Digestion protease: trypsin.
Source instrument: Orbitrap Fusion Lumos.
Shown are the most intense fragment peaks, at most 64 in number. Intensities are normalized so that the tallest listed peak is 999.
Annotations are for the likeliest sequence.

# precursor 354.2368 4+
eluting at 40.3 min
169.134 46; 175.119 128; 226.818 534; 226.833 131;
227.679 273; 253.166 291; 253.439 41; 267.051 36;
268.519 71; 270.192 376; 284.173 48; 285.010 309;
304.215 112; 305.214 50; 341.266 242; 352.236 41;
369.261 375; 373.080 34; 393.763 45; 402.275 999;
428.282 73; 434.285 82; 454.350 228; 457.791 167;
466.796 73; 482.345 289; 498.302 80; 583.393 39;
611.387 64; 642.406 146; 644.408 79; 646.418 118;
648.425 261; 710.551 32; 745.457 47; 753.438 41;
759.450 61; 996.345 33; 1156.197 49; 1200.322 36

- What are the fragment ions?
  175.119 y1 +R; 304.215 y2++ +K(tmtpro); 402.275 y4++ +PV; 268.519 y4+++; 466.796 y5++ +E; 434.285 y8+++ +RVI; 270.192 b2 +IR; 369.261 b3 +V; 482.345 b4 +I; 611.387 b5 +E; 393.763 y4-NH3++; 457.791 y5-H2O++; 642.406 y8-NH3++; 253.166 b2-NH3; 352.236 b3-NH3; 341.266 a3; 454.350 a4; 583.393 a5; 498.302 int RVIE; 305.214 whole tag

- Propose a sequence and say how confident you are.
  IRVIEPVK(tmtpro)R [firm]

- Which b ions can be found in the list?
  b2, b3, b4 and b5.

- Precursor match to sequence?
  Calculation gives m/z 354.2361, hence an error of +2.0 ppm.